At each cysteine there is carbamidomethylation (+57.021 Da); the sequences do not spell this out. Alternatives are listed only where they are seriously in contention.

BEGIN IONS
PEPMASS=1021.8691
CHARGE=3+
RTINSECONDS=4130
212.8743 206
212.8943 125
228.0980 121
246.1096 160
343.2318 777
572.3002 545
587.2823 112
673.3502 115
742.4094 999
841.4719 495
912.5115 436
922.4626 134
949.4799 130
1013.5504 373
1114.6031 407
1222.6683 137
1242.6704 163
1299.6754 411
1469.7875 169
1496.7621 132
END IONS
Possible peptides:
  SGTLTYEAVKQTTDVGLGQTTAVGIGGDPVK	high, 90%
Mods: none; Formula: C132H219N35O48; Calculated monoisotopic mass: 3062.5772 Da; Mass error: +2.7 ppm; Intensity explained: 84%; Bonds covered: 12 of 30; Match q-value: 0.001; Neutral mass: 3062.585 Da; Residues the ladder does not order: S1-T3, L4-V9, K10-V15, G16-L17, G24-I25, G26-D28, P29-K31
Marked peaks: 228.0980 (b3-H2O); 246.1096 (b3); 343.2318 (y3); 572.3002 (y6); 742.4094 (y8); 841.4719 (y9); 912.5115 (y10); 922.4626 (b9); 1013.5504 (y11); 1114.6031 (y12); 1242.6704 (y13); 1299.6754 (y14); 1469.7875 (y16)

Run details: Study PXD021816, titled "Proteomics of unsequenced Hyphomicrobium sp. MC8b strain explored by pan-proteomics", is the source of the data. Sample organism: Hyphomicrobium sp. MC8b. Recorded for this sample: strain: MC8b; material: cells; medium: mineral minimal medium; time: exponential phase; genome: PRJEB40967. Peptides were produced with trypsin as the protease. The spectra were recorded on Q Exactive HF.